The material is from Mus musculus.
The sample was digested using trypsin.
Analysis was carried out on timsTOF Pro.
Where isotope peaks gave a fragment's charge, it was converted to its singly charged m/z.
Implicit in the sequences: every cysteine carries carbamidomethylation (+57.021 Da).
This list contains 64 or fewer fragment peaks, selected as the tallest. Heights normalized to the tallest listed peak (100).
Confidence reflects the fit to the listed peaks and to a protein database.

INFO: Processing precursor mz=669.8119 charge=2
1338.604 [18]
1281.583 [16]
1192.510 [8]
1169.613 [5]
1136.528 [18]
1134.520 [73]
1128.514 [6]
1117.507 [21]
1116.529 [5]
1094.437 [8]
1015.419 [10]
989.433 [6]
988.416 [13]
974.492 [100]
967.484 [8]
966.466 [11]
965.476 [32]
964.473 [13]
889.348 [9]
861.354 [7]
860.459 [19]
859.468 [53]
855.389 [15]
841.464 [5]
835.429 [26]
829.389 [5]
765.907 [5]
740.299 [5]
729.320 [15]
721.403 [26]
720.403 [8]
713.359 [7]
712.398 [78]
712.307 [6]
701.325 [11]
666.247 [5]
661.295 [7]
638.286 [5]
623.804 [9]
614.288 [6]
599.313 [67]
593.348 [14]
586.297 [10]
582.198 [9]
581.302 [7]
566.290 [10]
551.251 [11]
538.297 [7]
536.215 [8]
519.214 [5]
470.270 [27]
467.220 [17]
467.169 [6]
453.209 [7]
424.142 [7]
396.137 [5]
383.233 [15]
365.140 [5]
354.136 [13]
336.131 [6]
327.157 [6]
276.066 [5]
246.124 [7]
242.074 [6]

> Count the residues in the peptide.
It has 11 residues.

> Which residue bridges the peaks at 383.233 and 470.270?
The two peaks differ by 87.037; this matches serine (S), residue mass 87.032.

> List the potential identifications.
GFCDFLESHVK
Match confidence: 0.99

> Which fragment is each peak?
[(974.492, "y8+"), (712.398, "y6+"), (1134.520, "y9+"), (599.313, "y5+"), (859.468, "y7+"), (470.270, "y4+"), (1117.507, "y9-NH3+"), (1338.604, "p+"), (467.220, "internal LESH"), (1281.583, "y10+"), (383.233, "y3+"), (1192.510, "b10+"), (536.215, "internal CDFL"), (453.209, "internal ESHV"), (661.295, "p-NH3++"), (581.302, "y5-H2O+"), (712.307, "a6+"), (276.066, "internal CD"), (841.464, "y7-H2O+"), (1116.529, "y9-H2O+"), (740.299, "b6+")]